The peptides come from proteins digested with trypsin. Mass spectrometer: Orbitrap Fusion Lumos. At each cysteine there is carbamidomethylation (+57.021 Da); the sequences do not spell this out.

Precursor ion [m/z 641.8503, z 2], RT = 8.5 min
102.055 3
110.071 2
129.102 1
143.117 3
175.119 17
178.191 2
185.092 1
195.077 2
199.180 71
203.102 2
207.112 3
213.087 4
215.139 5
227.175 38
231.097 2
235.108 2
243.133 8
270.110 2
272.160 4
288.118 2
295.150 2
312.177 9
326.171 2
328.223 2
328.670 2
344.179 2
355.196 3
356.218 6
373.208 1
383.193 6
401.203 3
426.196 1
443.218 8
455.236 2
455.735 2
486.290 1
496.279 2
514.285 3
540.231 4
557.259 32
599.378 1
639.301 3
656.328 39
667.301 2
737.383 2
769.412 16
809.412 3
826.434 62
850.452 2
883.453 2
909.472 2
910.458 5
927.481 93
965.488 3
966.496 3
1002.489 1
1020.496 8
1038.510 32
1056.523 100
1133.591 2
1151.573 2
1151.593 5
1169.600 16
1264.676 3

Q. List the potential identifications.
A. LLETGLVNMHR (confidence 99%)

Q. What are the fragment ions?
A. 1056.523 y9; 927.481 y8; 199.180 a2; 826.434 y7; 656.328 y5; 227.175 b2; 1038.510 y9-H2O; 557.259 y4; 175.119 y1; 769.412 y6; 1169.600 y10; 312.177 y2; 243.133 LE internal; 443.218 y3; 356.218 b3; 910.458 y8-NH3; 1151.593 y10-H2O; 215.139 LE-CO internal; 540.231 y4-NH3; 213.087 ET-H2O internal; 272.160 TGL internal; 514.285 b5; 401.203 LETG internal; 809.412 y7-NH3; 639.301 y5-NH3; 102.055 immonium E; 344.179 LET internal; 231.097 ET internal; 455.735 y8-NH3++; 295.150 y2-NH3; 288.118 ETG internal; 455.236 y8-H2O++; 203.102 ET-CO internal; 909.472 y8-H2O; 270.110 ETG-H2O internal; 496.279 b5-H2O; 110.071 immonium H; 328.670 y5++; 328.223 a3; 326.171 LET-H2O internal; 486.290 a5

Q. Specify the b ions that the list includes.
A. b2, b3 and b5.

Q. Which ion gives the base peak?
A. That peak, m/z 1056.523, is y9: the last 9 residues (ETGLVNMHR), charge 1+.

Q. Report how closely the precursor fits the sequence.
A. The mass error is -0.2 ppm, as the calculated m/z is 641.8504.

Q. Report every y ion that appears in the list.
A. y1, y2, y3, y4, y5, y6, y7, y8, y9 and y10.